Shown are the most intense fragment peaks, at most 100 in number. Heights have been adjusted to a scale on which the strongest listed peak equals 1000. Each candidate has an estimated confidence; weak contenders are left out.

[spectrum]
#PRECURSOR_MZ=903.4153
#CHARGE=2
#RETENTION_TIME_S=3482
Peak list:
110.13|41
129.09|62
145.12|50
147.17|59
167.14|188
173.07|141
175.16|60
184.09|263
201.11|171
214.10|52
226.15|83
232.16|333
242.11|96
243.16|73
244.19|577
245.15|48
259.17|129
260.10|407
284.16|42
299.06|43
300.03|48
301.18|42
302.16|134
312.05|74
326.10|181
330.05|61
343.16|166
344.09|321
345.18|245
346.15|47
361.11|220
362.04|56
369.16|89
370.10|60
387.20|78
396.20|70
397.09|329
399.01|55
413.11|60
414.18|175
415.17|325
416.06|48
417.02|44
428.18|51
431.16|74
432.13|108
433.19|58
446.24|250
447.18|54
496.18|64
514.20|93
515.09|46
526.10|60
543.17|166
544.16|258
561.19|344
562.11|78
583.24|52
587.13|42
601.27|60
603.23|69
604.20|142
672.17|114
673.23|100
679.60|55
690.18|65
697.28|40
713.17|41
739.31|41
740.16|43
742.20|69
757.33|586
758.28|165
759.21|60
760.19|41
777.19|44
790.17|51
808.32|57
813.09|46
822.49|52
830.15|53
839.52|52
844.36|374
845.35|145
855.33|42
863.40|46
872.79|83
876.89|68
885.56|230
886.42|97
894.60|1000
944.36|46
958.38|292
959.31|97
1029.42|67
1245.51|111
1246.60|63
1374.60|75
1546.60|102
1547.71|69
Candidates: {"QMTAEESANSPVDTTPK": 0.99}
Modifications: none; Molecular formula: C73H120N20O31S; Calculated monoisotopic mass: 1804.8149 Da; Precursor mass error: +0.6 ppm; Bond coverage: 13 of 16; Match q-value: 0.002; Taxon: Mus musculus; Termini: one end was not made by the enzyme
Fragment annotation: {"y1-H2O": 129.09, "y1": 147.17, "y2-H2O": 226.15, "a2": 232.16, "b2-H2O": 242.11, "y2": 244.19, "b2": 260.10, "b3-H2O": 343.16, "b3-NH3": 344.09, "y3": 345.18, "b3": 361.11, "b3 M+1": 362.04, "b4-H2O": 414.18, "b4-NH3": 415.17, "b4-NH3 M+1": 416.06, "y4-H2O": 428.18, "b4": 432.13, "y4": 446.24, "y4 M+1": 447.18, "b5-H2O": 543.17, "b5-NH3": 544.16, "b5 or y5": 561.19, "b6-H2O": 672.17, "b6": 690.18, "y7-H2O": 739.31, "y7": 757.33, "y7 M+1": 758.28, "b7": 777.19, "y16^2": 839.52, "y8": 844.36, "y8 M+1": 845.35, "precursor-H2O^2": 894.60, "b9-H2O": 944.36, "y9": 958.38, "y9 M+1": 959.31, "y10": 1029.42, "y12 or b12": 1245.51, "y13": 1374.60, "y15": 1546.60, "y15 M+1": 1547.71}

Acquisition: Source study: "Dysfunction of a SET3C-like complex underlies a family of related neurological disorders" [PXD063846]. This sample is of Mus musculus origin. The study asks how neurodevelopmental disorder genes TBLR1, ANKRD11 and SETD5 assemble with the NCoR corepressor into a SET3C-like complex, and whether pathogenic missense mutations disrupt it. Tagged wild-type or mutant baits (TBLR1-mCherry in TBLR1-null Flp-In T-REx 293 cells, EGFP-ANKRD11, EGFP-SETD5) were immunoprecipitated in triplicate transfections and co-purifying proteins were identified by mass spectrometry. Experimental condition: material: cells; treatment: bait: wild-type EGFP-ANKRD11. The enzyme used for digestion was trypsin. MS/MS fragmentation: HCD. Expect fragment mass errors of up to 0.5 m/z.